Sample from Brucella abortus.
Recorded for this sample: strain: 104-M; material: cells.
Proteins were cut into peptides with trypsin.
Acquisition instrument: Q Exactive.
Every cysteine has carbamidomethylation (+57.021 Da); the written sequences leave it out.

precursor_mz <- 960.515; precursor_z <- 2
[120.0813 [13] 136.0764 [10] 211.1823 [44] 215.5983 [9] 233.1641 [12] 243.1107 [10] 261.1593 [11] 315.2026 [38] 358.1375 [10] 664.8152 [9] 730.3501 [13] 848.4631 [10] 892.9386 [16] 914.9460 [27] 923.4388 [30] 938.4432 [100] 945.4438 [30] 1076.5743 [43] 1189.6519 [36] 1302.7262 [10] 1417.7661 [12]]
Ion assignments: y3 +PAK = 315.2026, y7 = 848.4631, y9 +DL = 1076.5743, y10 +I = 1189.6519, y11 +I = 1302.7262, y12 +D = 1417.7661, b2 +FL = 261.1593, a2 = 233.1641, int. NQD = 358.1375, Imm-F = 120.0813, Imm-Y = 136.0764
Top candidate: FLNQDIIDLYDRVPAK 90%
Modifications: none
Theoretical neutral mass: 1919.0153 Da
Matched intensity: 42%
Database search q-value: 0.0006
Taxon: Brucella abortus
Observed mass: 1919.015 Da